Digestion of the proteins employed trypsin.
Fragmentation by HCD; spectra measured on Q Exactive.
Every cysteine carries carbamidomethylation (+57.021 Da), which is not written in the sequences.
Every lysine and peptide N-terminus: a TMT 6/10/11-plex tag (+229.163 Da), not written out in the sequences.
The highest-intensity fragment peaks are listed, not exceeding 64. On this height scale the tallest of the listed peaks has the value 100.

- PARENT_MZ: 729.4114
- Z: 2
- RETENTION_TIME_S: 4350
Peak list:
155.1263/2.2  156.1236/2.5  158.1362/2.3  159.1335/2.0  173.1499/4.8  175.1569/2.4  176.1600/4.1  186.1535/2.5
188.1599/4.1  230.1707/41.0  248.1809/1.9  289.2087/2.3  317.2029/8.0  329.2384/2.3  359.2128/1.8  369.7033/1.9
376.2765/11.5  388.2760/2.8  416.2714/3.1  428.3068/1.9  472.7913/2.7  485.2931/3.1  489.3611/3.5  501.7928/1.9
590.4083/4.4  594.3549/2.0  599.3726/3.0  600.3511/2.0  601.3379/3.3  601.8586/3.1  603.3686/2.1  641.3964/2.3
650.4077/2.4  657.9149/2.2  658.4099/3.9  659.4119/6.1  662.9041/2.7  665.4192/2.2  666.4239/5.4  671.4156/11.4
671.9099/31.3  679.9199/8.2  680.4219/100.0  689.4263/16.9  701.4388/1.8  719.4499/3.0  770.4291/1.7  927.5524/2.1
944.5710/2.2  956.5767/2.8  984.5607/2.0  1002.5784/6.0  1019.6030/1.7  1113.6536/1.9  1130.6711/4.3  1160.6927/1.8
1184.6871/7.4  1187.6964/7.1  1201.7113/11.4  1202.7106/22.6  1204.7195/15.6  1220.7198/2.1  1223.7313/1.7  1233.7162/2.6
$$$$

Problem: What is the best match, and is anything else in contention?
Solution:
1. SVS[+79.9663]RETLK (near certain)

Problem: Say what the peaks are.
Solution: {"230.1707": "tag ion", "289.2087": "a1", "317.2029": "b1", "376.2765": "y1", "388.2760": "a2", "416.2714": "b2", "472.7913": "y6-98^2", "485.2931": "b3-98", "489.3611": "y2", "590.4083": "y3", "641.3964": "b4-98", "680.4219": "p-98^2", "701.4388": "y4-18", "719.4499": "y4", "944.5710": "y6-98", "984.5607": "b7-98"}

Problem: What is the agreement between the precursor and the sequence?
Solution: The theoretical value, m/z 729.4101, yields a relative error of +1.8 ppm.

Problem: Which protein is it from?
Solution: Syndetin (Vps50, Q8CI71), residues 583 to 590.

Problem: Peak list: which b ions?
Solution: b1 and b2.